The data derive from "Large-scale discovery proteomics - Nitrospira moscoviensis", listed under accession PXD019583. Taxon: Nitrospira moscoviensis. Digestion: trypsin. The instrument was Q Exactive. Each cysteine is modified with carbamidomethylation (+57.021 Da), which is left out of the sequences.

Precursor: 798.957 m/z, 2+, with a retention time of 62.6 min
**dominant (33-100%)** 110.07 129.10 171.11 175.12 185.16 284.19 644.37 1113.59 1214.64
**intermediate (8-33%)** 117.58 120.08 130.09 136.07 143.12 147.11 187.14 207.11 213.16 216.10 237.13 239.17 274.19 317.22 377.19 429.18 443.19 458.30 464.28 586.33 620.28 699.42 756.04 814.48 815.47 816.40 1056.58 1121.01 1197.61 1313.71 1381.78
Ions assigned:
175.12: y1+ +R
274.19: y2+ +V
458.30: y4+ +AI
644.37: y6+ +GE
814.48: y8+ +GI
1056.58: y11+ +GNA
1113.59: y12+ +G
1214.64: y13+ +T
1313.71: y14+ +V
171.11: b2+ +VA
284.19: b3+ +L
1197.61: y13-NH3+
143.12: a2+
185.16: int. LV-CO
213.16: int. LV
216.10: int. TGG
Sequence: VALVTGGNAGIGEAIVR
Reliability: 0.99
Next best: -
Modifications: none
Monoisotopic mass: 1595.8995 Da
Explained intensity: 54%
Protein: 3-oxoacyl-[acyl-carrier-protein] reductase FabG (fabG, A0A0K2G7G5)
Location: 8-24
Organism: Nitrospira moscoviensis
Order not shown by the fragments: V1-A2, G7-A9, G10-I11, G12-E13, A14-I15